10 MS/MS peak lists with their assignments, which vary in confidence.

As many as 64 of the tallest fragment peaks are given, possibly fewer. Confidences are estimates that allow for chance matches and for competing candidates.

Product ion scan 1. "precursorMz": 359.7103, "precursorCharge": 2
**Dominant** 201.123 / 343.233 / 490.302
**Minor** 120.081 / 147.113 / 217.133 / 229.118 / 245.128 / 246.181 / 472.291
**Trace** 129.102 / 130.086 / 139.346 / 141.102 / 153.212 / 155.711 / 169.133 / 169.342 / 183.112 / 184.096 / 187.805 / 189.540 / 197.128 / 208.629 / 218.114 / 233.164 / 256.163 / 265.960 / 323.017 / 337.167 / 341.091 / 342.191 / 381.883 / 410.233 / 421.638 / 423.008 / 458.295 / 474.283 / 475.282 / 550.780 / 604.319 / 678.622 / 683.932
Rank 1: no confident match

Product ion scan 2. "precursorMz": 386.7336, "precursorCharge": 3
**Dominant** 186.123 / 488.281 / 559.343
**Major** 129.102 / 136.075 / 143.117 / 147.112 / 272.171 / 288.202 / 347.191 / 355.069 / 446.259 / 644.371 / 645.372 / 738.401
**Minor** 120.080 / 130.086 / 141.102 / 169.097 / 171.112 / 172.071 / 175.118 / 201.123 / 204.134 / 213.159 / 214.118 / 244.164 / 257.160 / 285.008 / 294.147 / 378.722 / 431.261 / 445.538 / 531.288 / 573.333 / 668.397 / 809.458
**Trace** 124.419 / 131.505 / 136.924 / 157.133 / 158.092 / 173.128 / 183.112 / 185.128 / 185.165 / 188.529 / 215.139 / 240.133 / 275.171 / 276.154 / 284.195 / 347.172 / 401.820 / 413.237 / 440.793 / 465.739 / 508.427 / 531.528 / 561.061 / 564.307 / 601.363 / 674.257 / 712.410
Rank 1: unidentified

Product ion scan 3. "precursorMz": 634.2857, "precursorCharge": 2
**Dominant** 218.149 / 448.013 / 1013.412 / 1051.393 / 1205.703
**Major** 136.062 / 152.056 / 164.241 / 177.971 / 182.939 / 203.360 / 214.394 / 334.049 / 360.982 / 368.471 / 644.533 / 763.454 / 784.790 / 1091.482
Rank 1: not identified

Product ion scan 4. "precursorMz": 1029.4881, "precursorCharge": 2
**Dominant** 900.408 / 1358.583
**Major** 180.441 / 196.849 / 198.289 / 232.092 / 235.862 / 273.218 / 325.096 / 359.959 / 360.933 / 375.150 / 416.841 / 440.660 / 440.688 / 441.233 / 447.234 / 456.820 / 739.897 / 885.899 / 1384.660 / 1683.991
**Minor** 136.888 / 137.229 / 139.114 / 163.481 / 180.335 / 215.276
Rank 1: not identified

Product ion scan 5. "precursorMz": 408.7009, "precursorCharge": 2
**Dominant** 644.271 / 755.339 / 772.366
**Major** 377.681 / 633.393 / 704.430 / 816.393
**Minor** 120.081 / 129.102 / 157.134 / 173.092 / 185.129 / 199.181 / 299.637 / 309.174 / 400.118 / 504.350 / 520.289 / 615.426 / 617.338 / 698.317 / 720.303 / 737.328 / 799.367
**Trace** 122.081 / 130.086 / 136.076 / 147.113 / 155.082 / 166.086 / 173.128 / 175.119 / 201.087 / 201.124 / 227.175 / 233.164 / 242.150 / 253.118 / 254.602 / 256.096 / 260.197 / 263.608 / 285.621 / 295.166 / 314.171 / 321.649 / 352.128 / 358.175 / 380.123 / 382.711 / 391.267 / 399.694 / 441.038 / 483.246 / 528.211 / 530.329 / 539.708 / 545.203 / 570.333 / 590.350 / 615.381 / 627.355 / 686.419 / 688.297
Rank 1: unassigned

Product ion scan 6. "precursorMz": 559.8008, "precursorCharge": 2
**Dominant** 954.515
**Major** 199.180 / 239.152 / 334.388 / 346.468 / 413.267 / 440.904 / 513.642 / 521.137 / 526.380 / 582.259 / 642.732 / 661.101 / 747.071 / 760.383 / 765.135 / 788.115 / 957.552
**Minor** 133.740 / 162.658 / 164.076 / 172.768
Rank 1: unassigned

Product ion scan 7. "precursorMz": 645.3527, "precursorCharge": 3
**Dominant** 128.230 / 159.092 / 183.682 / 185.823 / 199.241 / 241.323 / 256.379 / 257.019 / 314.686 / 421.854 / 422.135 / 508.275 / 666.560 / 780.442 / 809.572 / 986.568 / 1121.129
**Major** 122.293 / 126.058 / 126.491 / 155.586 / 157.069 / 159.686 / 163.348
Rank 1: unknown

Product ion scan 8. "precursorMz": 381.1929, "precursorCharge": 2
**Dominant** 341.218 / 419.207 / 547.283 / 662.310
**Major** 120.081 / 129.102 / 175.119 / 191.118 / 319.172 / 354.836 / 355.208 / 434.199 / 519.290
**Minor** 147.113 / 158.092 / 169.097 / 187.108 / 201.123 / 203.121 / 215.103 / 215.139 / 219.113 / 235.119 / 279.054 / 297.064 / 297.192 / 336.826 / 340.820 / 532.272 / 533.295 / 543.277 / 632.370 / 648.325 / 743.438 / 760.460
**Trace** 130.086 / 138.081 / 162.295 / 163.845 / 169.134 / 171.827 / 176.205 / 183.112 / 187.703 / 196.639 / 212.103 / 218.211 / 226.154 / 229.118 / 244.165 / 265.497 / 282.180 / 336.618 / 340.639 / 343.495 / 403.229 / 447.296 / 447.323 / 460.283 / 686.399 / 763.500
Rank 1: VDLDGSR (0.85) / something unlisted (0.15)
Calculated mass: 760.3715 Da; Intensity explained: 29%; Backbone bonds with an ion: 5 of 6
Peaks accounted for:
| m/z | ion |
|---|---|
| 662.310 | y6 |
| 547.283 | y5 |
| 319.172 | y3 |
| 175.119 | y1 |
| 434.199 | y4 |
| 187.108 | a2 |
| 215.103 | b2 |
| 158.092 | y1-NH3 |

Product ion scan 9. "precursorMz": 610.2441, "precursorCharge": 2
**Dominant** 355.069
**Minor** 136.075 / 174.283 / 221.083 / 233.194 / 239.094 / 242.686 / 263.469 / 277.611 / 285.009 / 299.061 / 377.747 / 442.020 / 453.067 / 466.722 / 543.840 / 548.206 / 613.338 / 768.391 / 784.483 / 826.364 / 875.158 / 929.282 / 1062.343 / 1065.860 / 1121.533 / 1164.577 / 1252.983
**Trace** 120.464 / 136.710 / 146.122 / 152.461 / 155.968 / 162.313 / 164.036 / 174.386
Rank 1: unknown

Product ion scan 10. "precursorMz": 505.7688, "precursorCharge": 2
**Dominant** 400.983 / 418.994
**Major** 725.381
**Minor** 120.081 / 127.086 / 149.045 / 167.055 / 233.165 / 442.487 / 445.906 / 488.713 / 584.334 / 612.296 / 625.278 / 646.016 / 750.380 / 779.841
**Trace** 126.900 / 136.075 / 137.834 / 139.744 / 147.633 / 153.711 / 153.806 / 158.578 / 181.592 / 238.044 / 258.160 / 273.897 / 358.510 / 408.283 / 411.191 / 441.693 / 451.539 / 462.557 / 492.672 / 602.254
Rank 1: VWISYSQK (0.55) / something unlisted (0.45)
Peaks accounted for:
| m/z | ion |
|---|---|
| 725.381 | y6 |
| 612.296 | y5 |
| 258.160 | a2 |
| 136.075 | imm Y |

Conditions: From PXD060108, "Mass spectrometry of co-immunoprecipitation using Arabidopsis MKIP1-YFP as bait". Sample: Arabidopsis thaliana. Digested with trypsin. MS instrument: Q Exactive. Note that fragments of known charge are reported as if singly charged.